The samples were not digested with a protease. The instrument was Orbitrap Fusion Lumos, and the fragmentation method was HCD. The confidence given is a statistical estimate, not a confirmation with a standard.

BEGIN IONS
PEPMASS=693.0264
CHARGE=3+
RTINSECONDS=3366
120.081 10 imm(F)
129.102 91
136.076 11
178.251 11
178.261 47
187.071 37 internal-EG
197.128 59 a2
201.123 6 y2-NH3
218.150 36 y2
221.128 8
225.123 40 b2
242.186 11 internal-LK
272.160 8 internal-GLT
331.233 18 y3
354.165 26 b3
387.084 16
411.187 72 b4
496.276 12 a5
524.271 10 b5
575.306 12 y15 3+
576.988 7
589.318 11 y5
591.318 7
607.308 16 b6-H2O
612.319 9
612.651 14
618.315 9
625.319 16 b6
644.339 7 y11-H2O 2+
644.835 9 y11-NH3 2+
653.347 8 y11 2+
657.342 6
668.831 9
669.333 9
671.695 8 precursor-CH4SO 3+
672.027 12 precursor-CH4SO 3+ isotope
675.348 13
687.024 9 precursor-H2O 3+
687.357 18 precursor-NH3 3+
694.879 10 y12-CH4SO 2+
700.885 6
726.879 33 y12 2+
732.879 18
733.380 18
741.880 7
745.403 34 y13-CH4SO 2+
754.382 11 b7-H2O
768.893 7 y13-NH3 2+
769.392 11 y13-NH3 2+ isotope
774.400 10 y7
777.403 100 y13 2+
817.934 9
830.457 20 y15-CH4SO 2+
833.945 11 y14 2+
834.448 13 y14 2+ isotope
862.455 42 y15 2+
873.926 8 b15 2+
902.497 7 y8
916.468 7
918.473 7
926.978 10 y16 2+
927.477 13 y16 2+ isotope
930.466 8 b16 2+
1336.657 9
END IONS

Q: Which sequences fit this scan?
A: (pyro)-QLEGLTFQM(ox)KKNAEELKA [99%]